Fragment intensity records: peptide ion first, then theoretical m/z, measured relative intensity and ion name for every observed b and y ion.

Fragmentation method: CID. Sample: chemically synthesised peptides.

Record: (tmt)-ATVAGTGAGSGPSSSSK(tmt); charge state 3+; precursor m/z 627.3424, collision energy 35
301.2073[7] <b(1)>,
362.7056[3] <y(5) 2+>,
376.2757[66] <y(1)>,
402.2550[15] <b(2)>,
411.2319[80] <y(6) 2+>,
439.7427[55] <y(7) 2+>,
463.3078[89] <y(2)>,
483.2587[23] <y(8) 2+>,
501.3234[38] <b(3)>,
511.7694[41] <y(9) 2+>,
547.2880[11] <y(10) 2+>,
550.3398[100] <y(3)>,
572.3605[35] <b(4)>,
575.7987[19] <y(11) 2+>,
637.3718[39] <y(4)>,
654.8333[4] <y(13) 2+>,
690.3519[4] <y(14) 2+>,
724.4039[14] <y(5)>,
730.4297[23] <b(6)>,
739.8860[4] <y(15) 2+>,
787.4511[20] <b(7)>,
790.4099[3] <y(16) 2+>,
821.4566[100] <y(6)>,
858.4882[46] <b(8)>,
878.4781[23] <y(7)>,
915.5097[16] <b(9)>,
965.5101[5] <y(8)>,
1002.5417[30] <b(10)>,
1022.5316[8] <y(9)>,
1059.5632[45] <b(11)>

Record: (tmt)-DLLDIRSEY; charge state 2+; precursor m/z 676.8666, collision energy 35
345.1971[8] <b(1)>,
458.2812[6] <b(2)>,
478.2923[5] <b(6) 2+>,
504.7717[6] <y(8) 2+>,
521.8083[2] <b(7) 2+>,
554.2569[1] <y(4)>,
571.3653[8] <b(3)>,
586.3297[10] <b(8) 2+>,
667.3409[92] <y(5)>,
686.3922[100] <b(4)>,
782.3679[2] <y(6)>,
799.4763[3] <b(5)>,
895.4520[2] <y(7)>,
1008.5360[6] <y(8)>

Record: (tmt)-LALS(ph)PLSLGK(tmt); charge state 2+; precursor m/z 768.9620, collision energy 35
343.2543[10] <b(1)>,
376.2757[5] <y(1)>,
414.2914[11] <b(2)>,
433.2972[10] <y(2)>,
527.3754[12] <b(3)>,
546.3813[11] <y(3)>,
597.8384[19] <y(9) 2+>,
633.4133[14] <y(4)>,
694.3738[1] <b(4)>,
746.4974[2] <y(5)>,
843.5501[100] <y(6)>,
904.5106[6] <b(6)>,
1010.5485[5] <y(7)>,
1123.6326[3] <y(8)>,
1194.6697[4] <y(9)>

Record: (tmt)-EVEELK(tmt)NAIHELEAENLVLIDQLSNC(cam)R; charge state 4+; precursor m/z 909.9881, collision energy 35
335.1496[8] <y(2)>,
449.1925[15] <y(3)>,
536.2245[22] <y(4)>,
559.7848[1] <y(9) 2+>,
622.0242[1] <b(12) 3+>,
649.3086[8] <y(5)>,
650.8793[2] <b(7) 2+>,
665.8610[2] <y(11) 2+>,
731.7316[4] <b(15) 3+>,
742.9399[2] <b(9) 2+>,
769.7459[8] <b(16) 3+>,
777.3672[5] <y(6)>,
840.4634[1] <b(18) 3+>,
875.9906[4] <b(11) 2+>,
878.1581[100] <b(19) 3+>,
892.3942[17] <y(7)>,
915.8528[4] <b(20) 3+>,
954.1951[22] <b(21) 3+>,
997.0540[42] <b(13) 2+>,
1005.4782[13] <y(8)>,
1034.5760[52] <b(23) 3+>,
1097.0938[4] <b(15) 2+>,
1118.5623[12] <y(9)>,
1154.9446[4] <b(26) 3+>,
1210.6573[5] <b(17) 2+>,
1217.6307[5] <y(10)>,
1260.1915[7] <b(18) 2+>,
1316.7335[3] <b(19) 2+>,
1373.2755[1] <b(20) 2+>,
1430.7891[2] <b(21) 2+>